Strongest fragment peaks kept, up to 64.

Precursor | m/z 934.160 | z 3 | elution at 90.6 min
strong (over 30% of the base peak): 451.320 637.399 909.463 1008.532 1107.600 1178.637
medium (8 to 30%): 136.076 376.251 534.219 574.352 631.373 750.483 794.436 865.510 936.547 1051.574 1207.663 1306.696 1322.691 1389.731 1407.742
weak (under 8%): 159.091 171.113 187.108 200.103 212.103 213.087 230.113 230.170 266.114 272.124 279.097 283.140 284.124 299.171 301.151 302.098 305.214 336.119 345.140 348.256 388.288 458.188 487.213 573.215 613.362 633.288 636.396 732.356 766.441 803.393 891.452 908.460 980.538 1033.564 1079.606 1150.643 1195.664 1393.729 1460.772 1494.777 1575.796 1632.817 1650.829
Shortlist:
#1 (+304.21)-APTGYDVVAQTADGVDADLWK(+304.21) | very high
Theoretical neutral mass: 2799.4576 Da
Share of listed intensity explained: 96%
Backbone bonds with an ion: 19 of 20
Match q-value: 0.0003
Source protein: Multivesicular body subunit 12B (Mvb12b, A0ABK0L6V2)
Protein positions: 64-84
Observed mass: 2799.458 Da
Order taken from the database: P2-T3
Fragment matches: imm Y = 136.076; imm W = 159.091; VA internal = 171.113; AQ internal = 200.103; QT-H2O internal = 212.103; QT internal = 230.113; DGV internal = 272.124; YD internal = 279.097; AQT-H2O internal = 283.140; VAQ internal = 299.171; AQT internal = 301.151; DAD internal = 302.098; intact tag = 305.214; GYD internal = 336.119; TADG internal = 345.140; a1 = 348.256; b1 = 376.251; y1 = 451.320; PTGYD internal = 534.219; b3 = 574.352; b4-H2O = 613.362; b4 = 631.373; PTGYDV internal = 633.288; y2 = 637.399; y3 = 750.483; a5 = 766.441; b5 = 794.436; y4 = 865.510; b6-H2O = 891.452; b6 = 909.463; y5 = 936.547; a7 = 980.538; b7 = 1008.532; y6-H2O = 1033.564; y6 = 1051.574; a8 = 1079.606; b8 = 1107.600; y7 = 1150.643; b9 = 1178.637; y8 = 1207.663; b10 = 1306.696; y9 = 1322.691; b11-H2O = 1389.731; y10 = 1393.729; b11 = 1407.742; b12-H2O = 1460.772; y11 = 1494.777; b13-H2O = 1575.796; b14-H2O = 1632.817; b14 = 1650.829

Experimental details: Sample from Rattus norvegicus. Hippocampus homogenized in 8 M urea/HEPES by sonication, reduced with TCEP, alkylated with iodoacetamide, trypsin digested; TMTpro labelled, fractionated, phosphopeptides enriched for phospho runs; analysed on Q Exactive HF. Recorded for this sample: material: hippocampus; time: young adult (8 weeks old at start); tmt mix: ethanol gavage and water gavage rats; fraction: 20. Protease: trypsin. Instrument used: Q Exactive HF.